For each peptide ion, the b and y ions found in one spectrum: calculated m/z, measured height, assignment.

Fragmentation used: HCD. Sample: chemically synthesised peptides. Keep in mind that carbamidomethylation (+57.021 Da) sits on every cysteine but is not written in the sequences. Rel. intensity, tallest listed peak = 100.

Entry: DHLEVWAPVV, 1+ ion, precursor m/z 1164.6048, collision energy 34
253.0931;51 [b2+]
314.2074;12 [y3+]
366.1772;48 [b3+]
385.2445;3 [y4+]
495.2198;100 [b4+]
594.2882;87 [b5+]
780.3675;33 [b6+]
851.4046;64 [b7+]
948.4574;2 [b8+]
1047.5258;2 [b9+]

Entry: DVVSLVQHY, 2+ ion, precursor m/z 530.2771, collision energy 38
182.0812;18 [y1+]
215.1026;86 [b2+]
314.1711;7 [b3+]
319.1401;100 [y2+]
401.2031;3 [b4+]
447.1987;18 [y3+]
546.2671;22 [y4+]
659.3511;15 [y5+]
746.3832;44 [y6+]
845.4516;17 [y7+]

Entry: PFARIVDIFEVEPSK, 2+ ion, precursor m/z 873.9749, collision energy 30
147.1128;12 [y1+]
234.1448;10 [y2+]
331.1976;100 [y3+]
460.2402;13 [y4+]
530.3029;4 [b9++]
559.3086;9 [y5+]
594.8242;24 [b10++]
684.4191;3 [b6+]
799.4461;22 [b7+]
835.4196;3 [y7+]
912.5302;10 [b8+]
948.5037;9 [y8+]
1059.5986;7 [b9+]
1188.6411;25 [b10+]
1287.7096;16 [b11+]
1416.7522;64 [b12+]

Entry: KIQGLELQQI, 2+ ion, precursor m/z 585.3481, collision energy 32
132.1019;42 [y1+]
242.1863;12 [b2+]
260.1605;64 [y2+]
335.2001;8 [b6++]
370.2449;30 [b3+]
388.2191;10 [y3+]
391.7422;13 [b7++]
427.2664;7 [b4+]
455.7715;8 [b8++]
501.3031;1 [y4+]
519.8007;10 [b9++]
540.3504;48 [b5+]
630.3457;1 [y5+]
669.3930;100 [b6+]
782.4771;69 [b7+]
910.5356;51 [b8+]
1038.5942;10 [b9+]